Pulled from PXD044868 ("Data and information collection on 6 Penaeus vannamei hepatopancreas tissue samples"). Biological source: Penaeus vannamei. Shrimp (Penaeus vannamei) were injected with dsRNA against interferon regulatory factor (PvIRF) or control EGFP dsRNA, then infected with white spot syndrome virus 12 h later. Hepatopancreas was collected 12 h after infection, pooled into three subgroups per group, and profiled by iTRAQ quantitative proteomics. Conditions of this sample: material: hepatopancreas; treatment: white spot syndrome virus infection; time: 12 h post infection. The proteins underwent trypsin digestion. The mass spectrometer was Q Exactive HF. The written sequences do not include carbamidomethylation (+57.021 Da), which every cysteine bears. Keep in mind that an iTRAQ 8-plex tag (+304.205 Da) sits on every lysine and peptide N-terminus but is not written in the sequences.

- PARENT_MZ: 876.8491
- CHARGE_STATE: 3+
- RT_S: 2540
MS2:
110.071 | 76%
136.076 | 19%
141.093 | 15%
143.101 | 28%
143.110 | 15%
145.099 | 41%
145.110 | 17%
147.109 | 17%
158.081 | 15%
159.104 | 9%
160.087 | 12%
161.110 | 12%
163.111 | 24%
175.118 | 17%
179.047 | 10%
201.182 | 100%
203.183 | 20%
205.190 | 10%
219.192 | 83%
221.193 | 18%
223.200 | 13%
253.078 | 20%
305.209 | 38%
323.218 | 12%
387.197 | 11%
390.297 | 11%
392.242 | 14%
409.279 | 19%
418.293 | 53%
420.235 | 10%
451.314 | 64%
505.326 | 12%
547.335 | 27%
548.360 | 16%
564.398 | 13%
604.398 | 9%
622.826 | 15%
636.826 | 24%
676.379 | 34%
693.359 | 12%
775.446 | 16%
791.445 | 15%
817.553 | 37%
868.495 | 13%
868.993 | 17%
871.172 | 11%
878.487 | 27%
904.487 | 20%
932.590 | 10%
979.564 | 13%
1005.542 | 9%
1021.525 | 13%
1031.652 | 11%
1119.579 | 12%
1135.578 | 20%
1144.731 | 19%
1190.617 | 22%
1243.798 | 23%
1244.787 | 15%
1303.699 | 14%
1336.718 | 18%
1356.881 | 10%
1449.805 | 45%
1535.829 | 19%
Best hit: SLVSGGTDNHLVLVDLRPK
P(correct): 0.99
Mods: only the fixed ones | Chemical formula: C102[13C]14H198N32[15N]2O34 | Precursor mass error: +1.3 ppm | Explained intensity: 27% | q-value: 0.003 | Source protein: Serine hydroxymethyltransferase (C7M84_017570, A0A423SJP6) | Residues the ladder does not order: S4-N9, V14-D15, L16-P18
Fragment ions:
451.314	y1
817.553	y4
409.279	y4^2
1031.652	y6
1144.731	y7
1243.798	y8
1356.881	y9
392.242	b1
505.326	b2
604.398	b3
1135.578	b9
636.826	b10^2
871.172	precursor-NH3^3
110.071	Imm-H
305.209	tag ion